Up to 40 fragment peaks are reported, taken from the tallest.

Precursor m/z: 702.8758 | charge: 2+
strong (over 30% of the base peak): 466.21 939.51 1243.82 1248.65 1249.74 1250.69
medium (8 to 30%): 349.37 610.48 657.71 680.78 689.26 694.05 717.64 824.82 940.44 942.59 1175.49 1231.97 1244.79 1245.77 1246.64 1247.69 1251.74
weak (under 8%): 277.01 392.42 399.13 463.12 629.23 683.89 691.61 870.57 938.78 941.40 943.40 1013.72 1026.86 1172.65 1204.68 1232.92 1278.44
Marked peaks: y4 = 466.21, y8 = 942.59, y9 +A = 1013.72, b1 +(tmtpro)-S = 392.42, b3 +AF = 610.48, b5 +LT = 824.82, b6 +D = 939.51, b7 +S = 1026.86, p-H2O^2 = 694.05, b6+i = 940.44, y8+i = 943.40
ID: (tmtpro)-SAFLTDSFGR
ID confidence: firm
Competing matches: none
Bond coverage: 6 of 9 | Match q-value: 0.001 | Observed mass: 1403.737 Da | Peptide ends: one end was not made by the enzyme | Order not fixed by the main ion series: L4-T5, F8-R10

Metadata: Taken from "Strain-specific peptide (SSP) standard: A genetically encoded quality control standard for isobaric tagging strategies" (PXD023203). Organism: Mus musculus. Sample conditions: material: liver; mixed channels: liver from 8 mouse strains (129S1/SvImJ, A/J, C57BL/6J, CAST/EiJ, NOD/ShiLtJ, NZO/HlLtJ, PWK/PhJ, WSB/EiJ). The digestion used trypsin. The instrument in this experiment was Orbitrap Eclipse; ions were fragmented by CID. Fragments were measured at unit resolution, so match them within 0.5 m/z.